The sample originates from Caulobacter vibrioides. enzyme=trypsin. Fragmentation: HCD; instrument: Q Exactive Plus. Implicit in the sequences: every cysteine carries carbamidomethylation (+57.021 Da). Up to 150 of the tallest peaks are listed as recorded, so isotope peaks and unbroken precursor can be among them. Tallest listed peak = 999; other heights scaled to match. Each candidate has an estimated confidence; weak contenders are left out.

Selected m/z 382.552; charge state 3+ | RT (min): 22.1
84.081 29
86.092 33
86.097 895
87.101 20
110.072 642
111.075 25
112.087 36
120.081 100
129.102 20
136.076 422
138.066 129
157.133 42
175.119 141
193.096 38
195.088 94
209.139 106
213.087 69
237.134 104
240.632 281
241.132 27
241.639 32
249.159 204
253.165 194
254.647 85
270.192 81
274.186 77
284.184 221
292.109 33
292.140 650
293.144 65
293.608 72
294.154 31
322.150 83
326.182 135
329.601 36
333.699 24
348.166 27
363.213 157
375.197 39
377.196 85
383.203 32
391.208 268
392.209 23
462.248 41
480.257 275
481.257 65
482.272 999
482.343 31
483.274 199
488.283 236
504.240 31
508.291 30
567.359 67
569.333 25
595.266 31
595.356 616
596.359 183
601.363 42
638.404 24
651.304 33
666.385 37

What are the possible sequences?
LRPDLAPGHVA
Match confidence: secure

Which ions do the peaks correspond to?
mz,ion
86.097,immonium L/I
87.101,immonium L/I isotope
110.072,immonium H
111.075,immonium H isotope
112.087,immonium R-NH3
175.119,b3-H2O++
195.088,internal-GH
209.139,internal-HV-CO
213.087,internal-PD
237.134,internal-HV
240.632,y5++
241.132,y5++ isotope
241.639,b4++
253.165,b2-NH3
270.192,b2
292.140,internal-PGH
293.144,internal-PGH isotope
294.154,internal-GHV
326.182,y3
333.699,b6++
391.208,internal-PGHV
392.209,internal-PGHV isotope
480.257,y5
481.257,y5 isotope
482.272,b4
483.274,b4 isotope
567.359,a5
595.356,b5
596.359,b5 isotope

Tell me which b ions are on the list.
b2, b4, b5 and b6.

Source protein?
Peptidyl-prolyl cis-trans isomerase (CCNA_01655, A0A0H3C7Y1), residues 22 to 32.

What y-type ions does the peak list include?
y3 and y5.